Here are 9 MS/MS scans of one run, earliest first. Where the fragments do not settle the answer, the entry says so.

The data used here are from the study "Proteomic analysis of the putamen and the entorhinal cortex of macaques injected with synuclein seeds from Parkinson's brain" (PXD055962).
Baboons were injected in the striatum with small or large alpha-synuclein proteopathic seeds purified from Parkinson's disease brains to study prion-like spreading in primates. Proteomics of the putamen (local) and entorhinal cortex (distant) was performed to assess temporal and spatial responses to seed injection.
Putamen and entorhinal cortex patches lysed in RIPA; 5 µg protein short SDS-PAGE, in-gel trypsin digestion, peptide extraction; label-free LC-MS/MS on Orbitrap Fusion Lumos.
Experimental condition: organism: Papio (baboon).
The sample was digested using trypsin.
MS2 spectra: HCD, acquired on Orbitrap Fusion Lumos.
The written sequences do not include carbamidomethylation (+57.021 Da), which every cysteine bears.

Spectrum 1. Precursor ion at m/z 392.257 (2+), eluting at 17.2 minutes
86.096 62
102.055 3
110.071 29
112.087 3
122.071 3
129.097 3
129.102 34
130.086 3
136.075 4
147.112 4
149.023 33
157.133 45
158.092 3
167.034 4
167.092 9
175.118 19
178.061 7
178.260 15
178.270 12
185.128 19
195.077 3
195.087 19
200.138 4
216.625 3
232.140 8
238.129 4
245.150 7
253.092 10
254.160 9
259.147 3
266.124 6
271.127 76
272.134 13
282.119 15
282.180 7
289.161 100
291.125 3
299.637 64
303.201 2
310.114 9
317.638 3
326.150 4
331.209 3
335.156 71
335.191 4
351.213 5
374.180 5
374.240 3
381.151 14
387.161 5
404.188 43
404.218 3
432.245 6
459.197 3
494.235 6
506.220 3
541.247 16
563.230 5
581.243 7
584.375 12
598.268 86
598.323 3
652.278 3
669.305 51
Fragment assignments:
86.096	imm(L/I)
129.102	y1-H2O
130.086	y1-NH3
147.112	y1
200.138	b2
282.180	b6-NH3++
303.201	y3
374.240	y4
584.375	y6
Call: AKPLAVGK
Conf.: strong, 90%

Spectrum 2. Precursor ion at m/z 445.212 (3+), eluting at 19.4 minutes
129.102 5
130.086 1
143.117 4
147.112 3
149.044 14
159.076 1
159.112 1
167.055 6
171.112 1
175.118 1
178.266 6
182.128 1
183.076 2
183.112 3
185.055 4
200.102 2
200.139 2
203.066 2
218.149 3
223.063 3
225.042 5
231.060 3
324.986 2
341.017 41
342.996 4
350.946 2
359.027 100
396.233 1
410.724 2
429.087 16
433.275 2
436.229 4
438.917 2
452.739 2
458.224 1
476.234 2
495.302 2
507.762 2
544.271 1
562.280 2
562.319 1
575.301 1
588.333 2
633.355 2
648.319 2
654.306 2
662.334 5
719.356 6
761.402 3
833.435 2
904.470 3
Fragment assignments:
129.102	y1-H2O
130.086	y1-NH3
147.112	y1
203.066	a2
231.060	b2
433.275	y4
452.739	y9++
507.762	y10-H2O++
562.319	y5
633.355	y6
833.435	y8
904.470	y9
Call: DDAQAAEAEASKK
Conf.: strong, 90%

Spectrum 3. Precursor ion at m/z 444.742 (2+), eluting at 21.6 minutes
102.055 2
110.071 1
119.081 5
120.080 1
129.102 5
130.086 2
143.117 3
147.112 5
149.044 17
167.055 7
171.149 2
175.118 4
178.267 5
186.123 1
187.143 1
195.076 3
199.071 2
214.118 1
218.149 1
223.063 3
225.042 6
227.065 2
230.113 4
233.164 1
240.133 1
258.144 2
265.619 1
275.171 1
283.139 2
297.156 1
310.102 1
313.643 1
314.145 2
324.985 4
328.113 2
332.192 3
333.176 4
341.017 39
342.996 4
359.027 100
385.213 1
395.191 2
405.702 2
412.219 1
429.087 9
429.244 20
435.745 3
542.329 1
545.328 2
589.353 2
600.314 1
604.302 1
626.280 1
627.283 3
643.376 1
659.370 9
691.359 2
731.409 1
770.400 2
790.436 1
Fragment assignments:
102.055	imm(E)
129.102	y1-H2O
130.086	y1-NH3
147.112	y1
230.113	b2
258.144	y2-H2O
333.176	y3
385.213	y7-H2O++
545.328	y5
659.370	y6
770.400	y7-NH3
Call: TQNVLGEK
Conf.: strong, 90%

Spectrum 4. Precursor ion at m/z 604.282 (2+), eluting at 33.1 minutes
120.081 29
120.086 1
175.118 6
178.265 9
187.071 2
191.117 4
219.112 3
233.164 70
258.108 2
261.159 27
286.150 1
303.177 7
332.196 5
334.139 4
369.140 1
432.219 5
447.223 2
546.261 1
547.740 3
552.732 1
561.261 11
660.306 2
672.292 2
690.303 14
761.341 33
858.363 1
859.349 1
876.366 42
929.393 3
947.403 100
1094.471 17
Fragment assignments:
120.081	imm(F)
175.118	y1
187.071	internal-AD
191.117	internal-FA-CO
219.112	internal-FA
233.164	a2
258.108	internal-EQ
261.159	b2
286.150	y2-NH3
303.177	y2
332.196	b3
334.139	internal-FAD
432.219	y3
447.223	b4
547.740	y9++
561.261	y4
672.292	y5-H2O
690.303	y5
761.341	y6
858.363	y7-H2O
859.349	y7-NH3
876.366	y7
929.393	y8-H2O
947.403	y8
1094.471	y9
Call: LFADAEEEQR
Conf.: very strong, 99%

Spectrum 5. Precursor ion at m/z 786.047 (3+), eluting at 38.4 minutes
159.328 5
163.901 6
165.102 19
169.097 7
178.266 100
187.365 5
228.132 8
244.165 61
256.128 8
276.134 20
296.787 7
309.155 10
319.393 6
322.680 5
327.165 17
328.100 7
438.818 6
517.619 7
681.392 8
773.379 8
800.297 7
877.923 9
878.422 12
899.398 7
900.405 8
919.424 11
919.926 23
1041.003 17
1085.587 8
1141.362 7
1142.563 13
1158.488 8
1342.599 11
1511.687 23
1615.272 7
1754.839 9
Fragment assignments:
244.165	y2
256.128	internal-PAS
276.134	b2
327.165	internal-PASA
681.392	y6
877.923	y17++
878.422	y17++ M+1
1041.003	y21++
1142.563	y11
1754.839	y17
Call: FQPASAPAEDSISSSAEPKPDPK
Conf.: weak, 60%

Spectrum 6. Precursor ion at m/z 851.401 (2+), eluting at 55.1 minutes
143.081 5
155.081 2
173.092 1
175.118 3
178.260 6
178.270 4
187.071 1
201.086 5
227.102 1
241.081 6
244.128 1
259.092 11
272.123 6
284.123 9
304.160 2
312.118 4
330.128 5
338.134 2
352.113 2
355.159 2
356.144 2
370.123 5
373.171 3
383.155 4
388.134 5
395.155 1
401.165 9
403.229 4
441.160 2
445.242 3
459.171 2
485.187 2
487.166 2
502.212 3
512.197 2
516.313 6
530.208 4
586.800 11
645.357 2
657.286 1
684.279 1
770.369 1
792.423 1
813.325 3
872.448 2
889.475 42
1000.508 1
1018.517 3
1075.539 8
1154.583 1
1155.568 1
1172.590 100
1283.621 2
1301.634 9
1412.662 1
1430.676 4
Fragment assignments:
143.081	b2
155.081	internal-PG
173.092	internal-AE-CO
175.118	y1
187.071	internal-GE
201.086	internal-AE
227.102	internal-EP
241.081	internal-EE-H2O
244.128	a3
259.092	internal-EE
272.123	b3
284.123	internal-EPG
304.160	y2
312.118	internal-AEE-H2O
330.128	internal-AEE
338.134	internal-EEP-H2O
356.144	internal-EEP
370.123	internal-EEE-H2O
373.171	a4
383.155	b4-H2O
388.134	internal-EEE
401.165	b4
403.229	y3
445.242	y7++
459.171	internal-AEEE
485.187	internal-EEEP
502.212	a5
512.197	b5-H2O
516.313	y4
530.208	b5
586.800	y10++
645.357	y5
657.286	internal-PGEPFE
684.279	b7
792.423	y6
813.325	b8
872.448	y7-NH3
889.475	y7
1000.508	y8-H2O
1018.517	y8
1075.539	y9
1154.583	y10-H2O
1155.568	y10-NH3
1172.590	y10
1283.621	y11-H2O
1301.634	y11
1412.662	y12-H2O
1430.676	y12
Call: AAEEEPGEPFEIVER
Conf.: very strong, 99%

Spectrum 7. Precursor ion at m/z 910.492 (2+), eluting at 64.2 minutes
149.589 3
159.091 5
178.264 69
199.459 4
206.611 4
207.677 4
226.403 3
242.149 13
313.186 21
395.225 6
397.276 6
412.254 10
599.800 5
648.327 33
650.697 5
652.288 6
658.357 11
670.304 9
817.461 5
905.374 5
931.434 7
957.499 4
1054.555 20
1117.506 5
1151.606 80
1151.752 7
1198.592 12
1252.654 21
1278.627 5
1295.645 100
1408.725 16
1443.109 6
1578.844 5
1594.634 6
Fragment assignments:
159.091	imm(W)
242.149	b2
313.186	b3
395.225	b4-NH3
412.254	b4
599.800	y10++
648.327	y11++
931.434	y7
1198.592	y10
1278.627	y11-NH3
1295.645	y11
1408.725	y12
1578.844	y14
Call: LQAVLPPAVWNAEQQR
Conf.: strong, 90%

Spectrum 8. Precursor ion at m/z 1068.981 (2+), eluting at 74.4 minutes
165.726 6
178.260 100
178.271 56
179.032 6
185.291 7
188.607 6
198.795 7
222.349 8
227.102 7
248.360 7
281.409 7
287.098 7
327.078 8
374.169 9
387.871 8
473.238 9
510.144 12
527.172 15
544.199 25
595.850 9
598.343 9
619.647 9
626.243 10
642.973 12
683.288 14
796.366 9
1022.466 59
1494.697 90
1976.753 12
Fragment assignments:
227.102	internal-PE
287.098	b3
374.169	internal-PFE
473.238	internal-EVPF
527.172	b5-NH3
544.199	b5
626.243	b6-NH3
683.288	y5
796.366	y6
1022.466	y8
1494.697	y12
Call: DGNQEVPFEVPELYEDEK
Conf.: strong, 90%

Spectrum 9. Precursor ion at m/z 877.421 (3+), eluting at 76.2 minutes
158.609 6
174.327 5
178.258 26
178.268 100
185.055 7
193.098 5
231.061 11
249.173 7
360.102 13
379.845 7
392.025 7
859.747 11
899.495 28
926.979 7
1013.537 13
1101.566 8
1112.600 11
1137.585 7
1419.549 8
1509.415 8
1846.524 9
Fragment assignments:
231.061	b2
360.102	b3
899.495	y8
1013.537	y9
1112.600	y10
Call: DDEASYVAWGHSTVVNPWGEVLAK
Conf.: weak, 60%